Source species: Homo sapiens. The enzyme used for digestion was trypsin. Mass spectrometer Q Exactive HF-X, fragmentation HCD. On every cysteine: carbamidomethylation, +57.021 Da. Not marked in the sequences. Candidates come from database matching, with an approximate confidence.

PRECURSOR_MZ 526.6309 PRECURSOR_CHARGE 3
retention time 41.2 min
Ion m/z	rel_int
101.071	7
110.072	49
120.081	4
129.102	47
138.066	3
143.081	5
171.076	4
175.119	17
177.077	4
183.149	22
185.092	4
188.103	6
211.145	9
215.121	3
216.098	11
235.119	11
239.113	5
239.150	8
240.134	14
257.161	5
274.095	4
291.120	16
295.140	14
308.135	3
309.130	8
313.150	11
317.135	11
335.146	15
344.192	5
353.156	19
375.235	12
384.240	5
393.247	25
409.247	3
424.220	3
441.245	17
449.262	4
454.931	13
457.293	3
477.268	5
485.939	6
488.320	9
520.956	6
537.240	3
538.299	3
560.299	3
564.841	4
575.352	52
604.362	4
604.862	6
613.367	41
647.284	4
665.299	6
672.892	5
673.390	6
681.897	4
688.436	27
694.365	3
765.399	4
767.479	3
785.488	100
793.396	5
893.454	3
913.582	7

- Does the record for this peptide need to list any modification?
  Negative.

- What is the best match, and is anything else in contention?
  NTHPSQKPLSITVR 0.99

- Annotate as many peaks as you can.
  785.488 y(7), 575.352 y(5), 110.072 H immonium, 613.367 y(11)²⁺, 688.436 y(6), 393.247 y(7)²⁺, 183.149 int(PL-CO), 353.156 b(3), 175.119 y(1), 441.245 int(PSQK), 335.146 b(3)-H2O, 295.140 int(PSQ-H2O), 454.931 y(12)³⁺, 375.235 y(3), 235.119 int(HP), 313.150 int(PSQ), 216.098 b(2), 211.145 int(PL), 488.320 y(4), 101.071 Q immonium, 913.582 y(8), 520.956 precursor-NH3³⁺, 604.862 y(11)-H2O²⁺+i, 188.103 a(2), 665.299 b(6), 673.390 y(12)-NH3²⁺, 672.892 y(12)-H2O²⁺, 257.161 y(2)-NH3, 239.113 int(TH), 384.240 y(7)-H2O²⁺, 793.396 b(7), 344.192 int(SQK), 647.284 b(6)-H2O, 681.897 y(12)²⁺, 604.362 y(11)-H2O²⁺, 185.092 int(PS), 564.841 y(10)²⁺, 765.399 a(7), 538.299 int(PSQKP), 537.240 b(5), 767.479 y(7)-H2O, 409.247 y(11)³⁺, 457.293 y(8)²⁺